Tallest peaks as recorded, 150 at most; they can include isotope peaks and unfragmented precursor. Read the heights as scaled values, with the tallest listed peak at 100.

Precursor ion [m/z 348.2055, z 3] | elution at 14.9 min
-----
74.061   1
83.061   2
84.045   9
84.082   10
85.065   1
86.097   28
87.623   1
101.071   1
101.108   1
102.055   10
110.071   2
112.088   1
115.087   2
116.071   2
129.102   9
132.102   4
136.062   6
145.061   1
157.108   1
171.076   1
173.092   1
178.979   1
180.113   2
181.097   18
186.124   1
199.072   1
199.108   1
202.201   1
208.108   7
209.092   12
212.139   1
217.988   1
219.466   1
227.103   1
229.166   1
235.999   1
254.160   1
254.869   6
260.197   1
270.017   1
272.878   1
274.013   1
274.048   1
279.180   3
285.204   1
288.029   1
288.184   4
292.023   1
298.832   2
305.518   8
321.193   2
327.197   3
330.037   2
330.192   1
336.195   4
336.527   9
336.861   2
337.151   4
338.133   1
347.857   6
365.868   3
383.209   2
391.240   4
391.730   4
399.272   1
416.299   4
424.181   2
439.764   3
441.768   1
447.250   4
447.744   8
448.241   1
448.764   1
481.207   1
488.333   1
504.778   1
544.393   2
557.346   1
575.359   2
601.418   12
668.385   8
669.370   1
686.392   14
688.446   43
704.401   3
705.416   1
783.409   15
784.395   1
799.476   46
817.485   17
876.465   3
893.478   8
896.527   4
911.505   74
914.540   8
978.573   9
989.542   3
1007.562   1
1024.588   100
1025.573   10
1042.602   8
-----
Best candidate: QPESGKRKL - 99%
Modified residues: none; Monoisotopic mass: 1041.5931 Da; Mass error: +1.5 ppm; Bonds covered: 8 of 8; Source protein: Protein phosphatase 1G (PPM1G, O15355); Position in protein: 514-522; Order not shown by the fragments: none
Labelled peaks: 132.102 (y1+) | 260.197 (y2+) | 416.299 (y3+) | 544.393 (y4+) | 601.418 (y5+) | 688.446 (y6+) | 817.485 (y7+) | 914.540 (y8+) | 305.518 (y8+++) | 783.409 (b7+) | 911.505 (b8+) | 399.272 (y3-NH3+) | 799.476 (y7-H2O+) | 896.527 (y8-H2O+) | 208.108 (b2-H2O+) | 209.092 (b2-NH3+) | 337.151 (b3-H2O+) | 338.133 (b3-NH3+) | 424.181 (b4-H2O+) | 481.207 (b5-H2O+) | 447.250 (b8-H2O++) | 447.744 (b8-NH3++) | 101.071 (a1+) | 1042.602 (parent+) | 145.061 (internal SG) | 186.124 (internal GK) | 199.108 (internal PE-CO) | 227.103 (internal PE) | 285.204 (internal KR) | 84.045 (imm(E-H2O)) | 84.082 (imm(K-NH3)) | 86.097 (imm(L/I)) | 101.108 (imm(K)) | 102.055 (imm(E)) | 112.088 (imm(R-NH3)) | 448.241 (b8-NH3++ M+1)

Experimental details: The sample was prepared from Homo sapiens. No protease digestion was performed before the peptides were measured. The mass spectrometer used for acquisition was orbitrap.